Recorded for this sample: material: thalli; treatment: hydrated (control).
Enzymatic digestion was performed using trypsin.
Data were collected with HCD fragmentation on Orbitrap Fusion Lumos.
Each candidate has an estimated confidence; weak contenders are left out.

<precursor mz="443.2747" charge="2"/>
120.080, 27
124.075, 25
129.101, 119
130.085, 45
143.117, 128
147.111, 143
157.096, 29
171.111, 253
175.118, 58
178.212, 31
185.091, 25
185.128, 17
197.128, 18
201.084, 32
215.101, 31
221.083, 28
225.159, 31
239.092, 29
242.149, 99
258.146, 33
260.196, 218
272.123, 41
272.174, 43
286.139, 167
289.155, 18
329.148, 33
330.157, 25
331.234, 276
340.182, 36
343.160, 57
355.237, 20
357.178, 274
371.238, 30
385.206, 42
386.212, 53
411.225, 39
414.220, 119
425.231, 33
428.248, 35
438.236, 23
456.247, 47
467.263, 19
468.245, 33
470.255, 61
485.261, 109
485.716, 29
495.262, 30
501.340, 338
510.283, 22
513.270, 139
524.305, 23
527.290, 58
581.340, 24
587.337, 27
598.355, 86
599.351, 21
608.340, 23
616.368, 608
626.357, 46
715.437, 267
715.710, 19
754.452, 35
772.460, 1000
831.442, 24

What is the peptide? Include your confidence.
LGVDGLALK
Probability: 0.99
Also possible: none found

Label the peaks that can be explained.
ion	m/z
y1-H2O	129.101
y1-NH3	130.085
a2	143.117
y1	147.111
int GV	157.096
b2	171.111
int LA	185.128
int VD	215.101
int GLA	242.149
y2	260.196
int GVD	272.123
int DGL	286.139
int GVDG	329.148
y3	331.234
int GLAL	355.237
int DGLA	357.178
b4	385.206
y5	501.340
y6-H2O	598.355
y6-NH3	599.351
b7-H2O	608.340
y6	616.368
b7	626.357
y7	715.437
y8-H2O	754.452
y8	772.460

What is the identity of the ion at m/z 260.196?
The peak at m/z 260.196 comes from y2, that is, the last 2 residues (LK), charge 1+.

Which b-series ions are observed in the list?
b2, b4 and b7.

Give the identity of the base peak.
Ion: y8. m/z: 772.460. Corresponds to the last 8 residues (GVDGLALK), charge 1+.

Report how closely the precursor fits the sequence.
The m/z should be 443.2738 in theory, so the error is +2.0 ppm.